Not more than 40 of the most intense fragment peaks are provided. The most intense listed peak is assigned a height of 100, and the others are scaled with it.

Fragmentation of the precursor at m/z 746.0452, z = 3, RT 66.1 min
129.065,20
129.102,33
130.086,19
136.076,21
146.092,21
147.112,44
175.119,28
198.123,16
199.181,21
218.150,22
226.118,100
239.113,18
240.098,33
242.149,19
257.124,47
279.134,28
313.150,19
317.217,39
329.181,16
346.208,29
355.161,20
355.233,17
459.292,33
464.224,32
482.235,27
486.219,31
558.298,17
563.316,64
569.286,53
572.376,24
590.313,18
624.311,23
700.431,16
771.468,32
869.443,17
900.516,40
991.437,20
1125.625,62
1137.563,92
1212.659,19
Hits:
1. QQPQPSQTESPQEAQIIQAK, probability 99%
Elemental formula: C94H154N28O35
Calculated monoisotopic mass: 2235.1131 Da
Matched intensity: 65%
Bonds covered: 12 of 19
Organism: Homo sapiens
Assigned peaks: internal QP at 226.118, y(10)++ at 563.316, y(10) at 1125.625, b(2) at 257.124, y(1) at 147.112, y(8) at 900.516, y(4) at 459.292, y(1)-H2O at 129.102, b(2)-NH3 at 240.098, b(4)-H2O at 464.224, y(7) at 771.468, y(3) at 346.208, b(4) at 482.235, y(5) at 572.376, y(2) at 218.150, internal PQE at 355.161, internal QPS at 313.150, y(11) at 1212.659, y(1)-NH3 at 130.086, internal QI at 242.149, b(2)-H2O at 239.113, internal QII at 355.233, y(16)-NH3++ at 869.443, y(6) at 700.431, internal QP-CO at 198.123, y(3)-NH3 at 329.181

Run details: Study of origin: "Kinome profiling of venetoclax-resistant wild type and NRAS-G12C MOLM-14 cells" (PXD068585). The sample was prepared from Homo sapiens. Recorded for this sample: strain: MOLM-14; material: cells; genotype: NRAS G12C; extract: multiplexed kinase inhibitor bead enrichment. The digestion used trypsin. The measurements used Q Exactive HF as the mass spectrometer and HCD for fragmentation.